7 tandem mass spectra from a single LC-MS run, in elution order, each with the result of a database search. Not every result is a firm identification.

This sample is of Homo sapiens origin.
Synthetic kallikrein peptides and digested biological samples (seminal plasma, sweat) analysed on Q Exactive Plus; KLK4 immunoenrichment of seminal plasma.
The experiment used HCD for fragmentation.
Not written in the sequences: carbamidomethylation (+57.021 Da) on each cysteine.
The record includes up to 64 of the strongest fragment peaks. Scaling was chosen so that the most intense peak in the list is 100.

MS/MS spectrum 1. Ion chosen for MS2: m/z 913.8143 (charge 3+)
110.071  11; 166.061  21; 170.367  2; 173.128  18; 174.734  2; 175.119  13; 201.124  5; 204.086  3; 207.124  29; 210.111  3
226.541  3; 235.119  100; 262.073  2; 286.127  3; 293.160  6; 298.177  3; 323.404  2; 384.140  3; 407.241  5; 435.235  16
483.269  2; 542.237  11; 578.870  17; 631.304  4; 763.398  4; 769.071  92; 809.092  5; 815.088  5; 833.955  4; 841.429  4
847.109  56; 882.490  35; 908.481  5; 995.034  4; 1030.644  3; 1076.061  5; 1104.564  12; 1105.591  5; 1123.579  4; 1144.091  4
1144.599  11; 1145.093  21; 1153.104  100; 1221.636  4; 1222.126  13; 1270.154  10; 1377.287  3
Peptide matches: {"SIPHPGYSHPGHSNDLMLIKLNRR": "strong, 85%", "SIPHPGYSHPGHSNN(deam)LMLIKLNRR": "very weak, 5%"}
Fragment ions, taking the likeliest candidate: 175.12: y1 +R | 578.87: y9++ | 833.96: y14++ | 882.49: y15++ +P | 1076.06: y18++ +YSH | 1104.56: y19++ +G | 1153.10: y20++ +P | 1221.64: y21++ +H | 1270.15: y22++ +P | 847.11: y22+++ | 201.12: b2 +SI | 298.18: b3 +P | 435.24: b4 +H | 1144.09: y20-H2O++ | 1144.60: y20-NH3++ | 173.13: a2 | 407.24: a4 | 542.24: internal-PGYSH | 110.07: Imm-H | 1145.09: y20-NH3++ isotope

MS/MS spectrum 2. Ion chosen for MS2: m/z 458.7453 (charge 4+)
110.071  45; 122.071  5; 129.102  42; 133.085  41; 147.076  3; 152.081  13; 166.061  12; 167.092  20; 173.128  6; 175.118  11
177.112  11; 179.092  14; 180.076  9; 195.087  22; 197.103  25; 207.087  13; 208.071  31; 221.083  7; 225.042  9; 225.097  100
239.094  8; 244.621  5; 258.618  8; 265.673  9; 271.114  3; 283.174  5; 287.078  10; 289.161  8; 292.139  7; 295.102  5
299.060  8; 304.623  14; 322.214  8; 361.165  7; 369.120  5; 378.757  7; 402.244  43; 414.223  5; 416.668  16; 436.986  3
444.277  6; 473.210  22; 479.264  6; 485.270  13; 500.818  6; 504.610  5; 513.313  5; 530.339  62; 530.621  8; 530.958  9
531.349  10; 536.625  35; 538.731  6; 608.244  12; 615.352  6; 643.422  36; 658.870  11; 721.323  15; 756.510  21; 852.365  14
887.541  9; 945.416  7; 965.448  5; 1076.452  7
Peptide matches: {"SHPGHSNN(deam)LMLIKLNR": "weak, 55%", "SHPGHSN(deam)NLMLIKLNR": "weak, 45%"}
The site of the modification is ambiguous.
Fragment ions, taking the likeliest candidate: 175.12: y1 +R | 289.16: y2 +N | 402.24: y3 +L | 530.34: y4 +K | 265.67: y4++ | 643.42: y5 +I | 322.21: y5++ | 756.51: y6 +L | 378.76: y6++ | 887.54: y7 +M | 444.28: y7++ | 500.82: y8++ +L | 615.35: y10++ +NN(deam) | 658.87: y11++ +S | 485.27: y12+++ +H | 536.63: y14+++ +PG | 436.99: y15++++ +H | 225.10: b2 +SH | 258.62: b5++ +PGH | 416.67: b8++ +SNN(deam) | 945.42: b9 +L | 473.21: b9++ | 1076.45: b10 +M | 538.73: b10++ | 513.31: y4-NH3 | 207.09: b2-H2O | 197.10: a2 | 167.09: internal-GH-CO | 195.09: internal-GH | 292.14: internal-HPG | 608.24: internal-PGHSNN(deam) | 110.07: Imm-H

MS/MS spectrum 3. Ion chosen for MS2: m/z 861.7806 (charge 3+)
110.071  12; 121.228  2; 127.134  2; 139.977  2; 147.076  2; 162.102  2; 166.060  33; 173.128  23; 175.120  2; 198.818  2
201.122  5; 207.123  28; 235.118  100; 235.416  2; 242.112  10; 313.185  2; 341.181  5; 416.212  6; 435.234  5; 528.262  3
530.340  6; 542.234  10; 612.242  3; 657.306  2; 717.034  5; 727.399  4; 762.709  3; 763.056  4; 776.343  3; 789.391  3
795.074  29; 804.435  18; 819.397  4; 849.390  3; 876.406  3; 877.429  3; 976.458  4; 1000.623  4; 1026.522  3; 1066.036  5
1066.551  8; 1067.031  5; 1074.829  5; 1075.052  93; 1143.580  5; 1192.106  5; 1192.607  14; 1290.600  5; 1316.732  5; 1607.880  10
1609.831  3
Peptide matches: {"SIPHPGYSHPGHSNDLMLIKLNR": "moderate, 80%", "SIPHPGYSHPGHSN(deam)NLMLIKLNR": "very weak, 5%", "SIPHPGYSHPGHSNN(deam)LMLIKLNR": "very weak, 5%"}
Fragment ions, taking the likeliest candidate: 175.12: y1 +R | 530.34: y4 +KLN | 1000.62: y8 | 1316.73: y11 +SND | 727.40: y12++ +H | 804.44: y14++ +PG | 1026.52: y18++ | 1075.05: y19++ +P | 1143.58: y20++ +H | 1192.11: y21++ +P | 795.07: y21+++ | 201.12: b2 +SI | 435.23: b4 +PH | 976.46: b9 | 1066.04: y19-H2O++ | 173.13: a2 | 207.12: internal-PH-CO | 235.12: internal-PH | 542.23: internal-PGYSH | 110.07: Imm-H | 1192.61: y21++ isotope

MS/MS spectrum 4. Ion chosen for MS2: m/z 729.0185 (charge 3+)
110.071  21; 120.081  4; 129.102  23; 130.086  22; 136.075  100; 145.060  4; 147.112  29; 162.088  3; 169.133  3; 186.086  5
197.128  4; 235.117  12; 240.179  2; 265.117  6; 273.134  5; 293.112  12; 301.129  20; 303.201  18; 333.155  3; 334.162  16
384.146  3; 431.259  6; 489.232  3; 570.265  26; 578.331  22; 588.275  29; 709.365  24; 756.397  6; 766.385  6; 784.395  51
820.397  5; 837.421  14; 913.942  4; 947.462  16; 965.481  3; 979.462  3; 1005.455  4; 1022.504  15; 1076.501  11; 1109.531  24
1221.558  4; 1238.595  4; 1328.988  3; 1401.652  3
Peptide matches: {"HYSLSPVYESGQQMFQGVK": "very strong, 99%"}
Source protein: Kallikrein-5 (KLK5, Q9Y337)
Fragment ions: 147.11: y1 +K | 303.20: y3 +GV | 431.26: y4 +Q | 578.33: y5 +F | 709.37: y6 +M | 837.42: y7 +Q | 965.48: y8 +Q | 1022.50: y9 +G | 1109.53: y10 +S | 1238.60: y11 +E | 1401.65: y12 +Y | 301.13: b2 +HY | 588.28: b5 +SLS | 784.40: b7 +PV | 947.46: b8 +Y | 1076.50: b9 +E | 129.10: y1-H2O | 130.09: y1-NH3 | 820.40: y7-NH3 | 1221.56: y11-NH3 | 570.27: b5-H2O | 334.16: b6-H2O++ | 766.39: b7-H2O | 273.13: a2 | 756.40: a7 | 145.06: internal-SG | 169.13: internal-PV-CO | 186.09: internal-GQ | 197.13: internal-PV | 265.12: internal-YE-CO | 293.11: internal-YE | 333.16: internal-FQG | 489.23: internal-PVYE | 110.07: Imm-H | 120.08: Imm-F | 136.08: Imm-Y

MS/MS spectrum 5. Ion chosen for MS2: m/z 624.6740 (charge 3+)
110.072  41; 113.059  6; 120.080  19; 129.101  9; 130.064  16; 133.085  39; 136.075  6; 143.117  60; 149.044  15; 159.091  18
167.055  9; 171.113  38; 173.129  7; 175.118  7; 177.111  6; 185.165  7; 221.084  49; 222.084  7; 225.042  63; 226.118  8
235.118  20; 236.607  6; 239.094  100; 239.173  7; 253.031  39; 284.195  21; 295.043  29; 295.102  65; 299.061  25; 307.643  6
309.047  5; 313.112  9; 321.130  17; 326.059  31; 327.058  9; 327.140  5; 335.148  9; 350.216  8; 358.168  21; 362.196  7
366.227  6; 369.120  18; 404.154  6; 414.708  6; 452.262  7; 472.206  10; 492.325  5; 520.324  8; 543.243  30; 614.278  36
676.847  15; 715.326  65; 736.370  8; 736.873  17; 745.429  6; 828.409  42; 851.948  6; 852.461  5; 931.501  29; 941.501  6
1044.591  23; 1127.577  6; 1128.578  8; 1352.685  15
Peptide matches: {"AVLVHPQWLLTAAHCR": "very strong, 99%"}
Source protein: Kallikrein-5 (KLK5, Q9Y337)
Fragment ions: 175.12: y1 +R | 335.15: y2 +C | 472.21: y3 +H | 236.61: y3++ | 543.24: y4 +A | 614.28: y5 +A | 307.64: y5++ | 715.33: y6 +T | 358.17: y6++ | 828.41: y7 +L | 414.71: y7++ | 941.50: y8 +L | 1127.58: y9 +W | 1352.69: y11 +PQ | 676.85: y11++ | 171.11: b2 +AV | 284.20: b3 +L | 520.32: b5 +VH | 745.43: b7 +PQ | 931.50: b8 +W | 1044.59: b9 +L | 736.37: y12-H2O++ | 736.87: y12-NH3++ | 143.12: a2 | 492.33: a5 | 226.12: internal-PQ | 235.12: internal-HP | 350.22: internal-LVH | 110.07: Imm-H | 159.09: Imm-W | 1128.58: y9 isotope

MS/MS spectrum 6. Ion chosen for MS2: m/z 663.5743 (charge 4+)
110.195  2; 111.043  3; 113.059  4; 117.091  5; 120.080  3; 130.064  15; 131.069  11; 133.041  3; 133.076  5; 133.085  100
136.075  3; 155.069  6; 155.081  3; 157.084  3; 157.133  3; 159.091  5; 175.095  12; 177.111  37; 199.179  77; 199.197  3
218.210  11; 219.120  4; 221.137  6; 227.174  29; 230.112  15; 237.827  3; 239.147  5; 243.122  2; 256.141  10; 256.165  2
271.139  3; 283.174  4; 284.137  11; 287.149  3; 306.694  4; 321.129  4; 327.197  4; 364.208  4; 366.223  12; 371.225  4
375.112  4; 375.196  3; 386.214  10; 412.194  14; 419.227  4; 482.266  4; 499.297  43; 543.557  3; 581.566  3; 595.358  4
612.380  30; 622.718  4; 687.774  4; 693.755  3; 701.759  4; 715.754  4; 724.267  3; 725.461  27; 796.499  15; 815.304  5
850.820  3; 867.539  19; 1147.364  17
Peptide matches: {"IIN(deam)GSDCDMHTQPWQAALLLRPN": "moderate, 65%", "IINGSDCDMHTQ(deam)PWQAALLLRPN": "very weak, 10%", "IINGSDCDMHTQPWQ(deam)AALLLRPN": "very weak, 10%"}
The site of the modification is ambiguous.
Source protein: Kallikrein-5 (KLK5, Q9Y337)
Fragment ions, taking the likeliest candidate: 230.11: y2 +PN | 386.21: y3 +R | 499.30: y4 +L | 612.38: y5 +L | 306.69: y5++ | 725.46: y6 +L | 796.50: y7 +A | 867.54: y8 +A | 227.17: b2 +II | 482.27: y4-NH3 | 595.36: y5-NH3 | 199.18: a2 | 256.14: internal-PW-CO | 256.17: internal-AAL | 271.14: internal-QAA | 284.14: internal-PW | 375.11: internal-N(deam)GSD | 412.19: internal-QPW | 133.04: Imm-C(cam) | 159.09: Imm-W

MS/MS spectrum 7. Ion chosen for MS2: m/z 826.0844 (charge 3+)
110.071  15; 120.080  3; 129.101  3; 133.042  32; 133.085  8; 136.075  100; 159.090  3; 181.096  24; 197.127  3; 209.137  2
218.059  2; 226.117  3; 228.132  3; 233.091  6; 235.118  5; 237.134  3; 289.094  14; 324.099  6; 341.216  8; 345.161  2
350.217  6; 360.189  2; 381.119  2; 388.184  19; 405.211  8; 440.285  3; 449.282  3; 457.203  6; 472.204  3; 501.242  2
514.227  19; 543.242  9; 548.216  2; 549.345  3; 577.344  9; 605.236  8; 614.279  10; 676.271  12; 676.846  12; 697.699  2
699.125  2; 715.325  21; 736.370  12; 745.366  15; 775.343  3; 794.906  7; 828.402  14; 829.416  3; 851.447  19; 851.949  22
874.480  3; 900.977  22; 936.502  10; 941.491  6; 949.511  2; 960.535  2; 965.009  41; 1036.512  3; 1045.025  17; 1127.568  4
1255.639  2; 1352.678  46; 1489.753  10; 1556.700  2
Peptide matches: {"(pyro)-QLYCGAVLVHPQWLLTAAHCR": "very strong, 99%"}
Source protein: Kallikrein-5 (KLK5, Q9Y337)
Fragment ions: 472.20: y3 +HCR | 543.24: y4 +A | 614.28: y5 +A | 715.33: y6 +T | 828.40: y7 +L | 941.49: y8 +L | 1127.57: y9 +W | 1352.68: y11 +PQ | 676.85: y11++ | 745.37: y12++ +H | 794.91: y13++ +V | 851.45: y14++ +L | 900.98: y15++ +V | 936.50: y16++ +A | 965.01: y17++ +G | 1045.03: y18++ +C | 388.18: b3 +(pyro)-QLY | 548.22: b4 +C | 605.24: b5 +G | 676.27: b6 +A | 775.34: b7 +V | 736.37: y12-H2O++ | 1036.51: y18-NH3++ | 197.13: a2 | 360.19: a3 | 209.14: internal-VH-CO | 218.06: internal-CG | 226.12: internal-PQ | 228.13: internal-GAV | 235.12: internal-HP | 237.13: internal-VH | 289.09: internal-CGA | 324.10: internal-YC | 341.22: internal-GAVL | 350.22: internal-LVH | 381.12: internal-YCG | 449.28: internal-VLVH | 110.07: Imm-H | 133.04: Imm-C(cam) | 136.08: Imm-Y | 159.09: Imm-W | 851.95: y14++ isotope